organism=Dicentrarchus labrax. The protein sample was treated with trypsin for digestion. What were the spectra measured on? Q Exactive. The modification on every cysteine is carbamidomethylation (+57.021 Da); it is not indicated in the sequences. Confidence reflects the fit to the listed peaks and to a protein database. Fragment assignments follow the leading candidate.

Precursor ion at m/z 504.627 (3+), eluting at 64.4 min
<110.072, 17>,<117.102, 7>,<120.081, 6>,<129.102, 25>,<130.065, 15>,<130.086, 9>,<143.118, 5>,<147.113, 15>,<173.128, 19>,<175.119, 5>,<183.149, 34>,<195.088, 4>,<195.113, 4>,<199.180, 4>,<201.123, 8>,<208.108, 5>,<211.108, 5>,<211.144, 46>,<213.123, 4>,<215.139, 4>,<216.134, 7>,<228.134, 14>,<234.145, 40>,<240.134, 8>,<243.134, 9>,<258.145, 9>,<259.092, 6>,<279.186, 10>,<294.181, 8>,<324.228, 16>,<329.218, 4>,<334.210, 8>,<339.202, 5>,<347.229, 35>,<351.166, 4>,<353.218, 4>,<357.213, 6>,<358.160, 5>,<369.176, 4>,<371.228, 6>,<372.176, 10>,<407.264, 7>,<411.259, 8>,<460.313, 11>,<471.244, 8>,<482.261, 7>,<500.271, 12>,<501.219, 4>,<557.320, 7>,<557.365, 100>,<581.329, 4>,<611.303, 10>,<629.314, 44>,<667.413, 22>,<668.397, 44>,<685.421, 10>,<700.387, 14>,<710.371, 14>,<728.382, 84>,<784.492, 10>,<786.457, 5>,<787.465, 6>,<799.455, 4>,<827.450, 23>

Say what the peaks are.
[(557.37, "y5"), (728.38, "b6"), (211.14, "PI internal"), (629.31, "b5"), (668.40, "y6-NH3"), (234.15, "y2"), (347.23, "y3"), (183.15, "PI-CO internal"), (129.10, "y1-H2O"), (827.45, "b7"), (667.41, "y6-H2O"), (173.13, "IS-CO internal"), (324.23, "PII internal"), (147.11, "y1"), (700.39, "a6"), (710.37, "b6-H2O"), (228.13, "VQ internal"), (500.27, "b4"), (460.31, "y4"), (372.18, "ELE internal"), (611.30, "b5-H2O"), (685.42, "y6"), (279.19, "y5++"), (784.49, "y7"), (258.15, "b2"), (243.13, "EL internal"), (130.09, "y1-NH3"), (334.21, "y6-H2O++"), (201.12, "IS internal"), (411.26, "PIIS internal"), (240.13, "b2-H2O"), (471.24, "LEEV internal"), (216.13, "y2-H2O"), (482.26, "b4-H2O"), (371.23, "b3"), (259.09, "EE internal"), (339.20, "QPI internal"), (358.16, "EEV internal"), (329.22, "y3-H2O"), (215.14, "EL-CO internal"), (353.22, "b3-H2O"), (799.46, "a7"), (501.22, "ELEE internal")]

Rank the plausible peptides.
KELEEVVQPIISK
Match confidence: 99%

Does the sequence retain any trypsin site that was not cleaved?
Missed after K1; count 1.

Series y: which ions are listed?
y1, y2, y3, y4, y5, y6 and y7.